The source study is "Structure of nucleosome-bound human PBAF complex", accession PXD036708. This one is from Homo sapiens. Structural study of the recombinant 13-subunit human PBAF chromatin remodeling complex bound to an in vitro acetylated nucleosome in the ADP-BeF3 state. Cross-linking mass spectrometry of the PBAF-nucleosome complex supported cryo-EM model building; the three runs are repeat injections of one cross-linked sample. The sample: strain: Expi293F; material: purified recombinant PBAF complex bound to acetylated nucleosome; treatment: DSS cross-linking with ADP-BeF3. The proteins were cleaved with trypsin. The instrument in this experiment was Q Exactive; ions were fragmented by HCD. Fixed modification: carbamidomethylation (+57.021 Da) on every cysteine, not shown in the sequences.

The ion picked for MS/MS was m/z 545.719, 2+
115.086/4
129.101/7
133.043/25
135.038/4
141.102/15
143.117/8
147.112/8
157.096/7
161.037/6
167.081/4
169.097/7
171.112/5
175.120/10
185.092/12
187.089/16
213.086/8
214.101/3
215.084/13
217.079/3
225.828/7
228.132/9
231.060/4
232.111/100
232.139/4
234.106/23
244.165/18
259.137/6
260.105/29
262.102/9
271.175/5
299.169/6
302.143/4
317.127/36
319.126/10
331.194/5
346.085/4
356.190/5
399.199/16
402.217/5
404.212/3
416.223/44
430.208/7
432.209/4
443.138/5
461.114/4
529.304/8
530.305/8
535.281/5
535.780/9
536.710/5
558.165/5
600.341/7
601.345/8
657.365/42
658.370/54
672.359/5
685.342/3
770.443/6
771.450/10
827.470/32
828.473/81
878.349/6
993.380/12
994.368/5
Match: PDDDDMASPK
P(correct): 90%
Next best: none found
Intensity explained: 11%
Backbone bonds with an ion: 7 of 9
Source protein: Protein polybromo-1 (PBRM1, Q86U86)
Location: 629-638
Organism: Homo sapiens
Neutral mass: 1089.423 Da
Termini: one end was not made by the enzyme
Identified fragments:
115.086/4 [none]
129.101/7 [y1-18]
133.043/25 [none]
135.038/4 [none]
141.102/15 [none]
143.117/8 [none]
147.112/8 [y1]
157.096/7 [none]
161.037/6 [none]
167.081/4 [none]
169.097/7 [none]
171.112/5 [none]
175.120/10 [none]
185.092/12 [a2]
187.089/16 [none]
213.086/8 [b2]
214.101/3 [none]
215.084/13 [none]
217.079/3 [none]
225.828/7 [none]
228.132/9 [none]
231.060/4 [none]
232.111/100 [none]
232.139/4 [none]
234.106/23 [none]
244.165/18 [y2]
259.137/6 [none]
260.105/29 [none]
262.102/9 [none]
271.175/5 [none]
299.169/6 [none]
302.143/4 [none]
317.127/36 [none]
319.126/10 [none]
331.194/5 [y3]
346.085/4 [none]
356.190/5 [none]
399.199/16 [none]
402.217/5 [none]
404.212/3 [none]
416.223/44 [none]
430.208/7 [none]
432.209/4 [none]
443.138/5 [b4]
461.114/4 [none]
529.304/8 [none]
530.305/8 [none]
535.281/5 [none]
535.780/9 [none]
536.710/5 [prec-18^2]
558.165/5 [b5]
600.341/7 [none]
601.345/8 [none]
657.365/42 [none]
658.370/54 [none]
672.359/5 [none]
685.342/3 [none]
770.443/6 [none]
771.450/10 [none]
827.470/32 [none]
828.473/81 [none]
878.349/6 [y8]
993.380/12 [y9]
994.368/5 [none]